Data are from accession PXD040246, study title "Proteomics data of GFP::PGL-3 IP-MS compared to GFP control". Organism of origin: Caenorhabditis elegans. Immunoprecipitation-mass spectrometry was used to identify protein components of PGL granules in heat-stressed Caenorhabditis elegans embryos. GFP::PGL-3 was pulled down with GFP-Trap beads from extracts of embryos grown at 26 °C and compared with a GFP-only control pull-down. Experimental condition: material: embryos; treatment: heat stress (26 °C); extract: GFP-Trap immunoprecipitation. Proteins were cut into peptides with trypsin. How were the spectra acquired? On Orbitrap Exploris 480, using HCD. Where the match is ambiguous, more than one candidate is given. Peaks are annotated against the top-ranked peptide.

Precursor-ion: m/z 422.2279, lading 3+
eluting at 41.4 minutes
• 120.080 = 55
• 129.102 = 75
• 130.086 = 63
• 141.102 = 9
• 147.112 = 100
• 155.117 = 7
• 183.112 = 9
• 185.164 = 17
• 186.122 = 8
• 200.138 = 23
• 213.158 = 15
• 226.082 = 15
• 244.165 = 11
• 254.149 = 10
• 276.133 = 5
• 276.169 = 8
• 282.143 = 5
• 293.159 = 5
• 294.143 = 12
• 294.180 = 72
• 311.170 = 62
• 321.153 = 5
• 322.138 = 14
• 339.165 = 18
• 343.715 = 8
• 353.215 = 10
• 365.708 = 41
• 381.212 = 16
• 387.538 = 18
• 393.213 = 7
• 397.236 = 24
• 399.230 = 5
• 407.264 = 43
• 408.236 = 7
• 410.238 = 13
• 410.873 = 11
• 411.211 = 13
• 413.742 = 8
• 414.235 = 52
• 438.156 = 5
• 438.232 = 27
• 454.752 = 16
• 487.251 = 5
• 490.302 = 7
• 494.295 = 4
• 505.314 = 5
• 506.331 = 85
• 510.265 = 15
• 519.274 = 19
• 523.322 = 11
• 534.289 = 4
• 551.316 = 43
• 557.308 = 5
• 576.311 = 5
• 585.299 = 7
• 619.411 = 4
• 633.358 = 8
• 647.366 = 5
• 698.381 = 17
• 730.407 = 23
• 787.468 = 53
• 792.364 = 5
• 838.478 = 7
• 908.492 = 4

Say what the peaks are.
{"147.112": "y1 +K", "490.302": "y4 +PFV", "397.236": "y6²⁺ +FR", "908.492": "y7 +D", "454.752": "y7²⁺", "519.274": "y8²⁺ +E", "129.102": "y1-H2O", "130.086": "y1-NH3", "510.265": "y8-H2O²⁺", "339.165": "b3-H2O", "200.138": "a2", "120.080": "immonium F"}

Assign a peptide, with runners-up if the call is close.
1. NLEDFRPFVK (confidence 0.95)

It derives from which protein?
Uncharacterized protein ZK688.5 (ZK688.5, P34675), residues 1165 to 1174 (shared; other genes: 1).

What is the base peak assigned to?
m/z 147.112 = y1; the last residue (K), charge 1+.

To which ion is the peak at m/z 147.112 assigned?
The peak at m/z 147.112 is assigned to y1, which represents the last residue (K), charge 1+.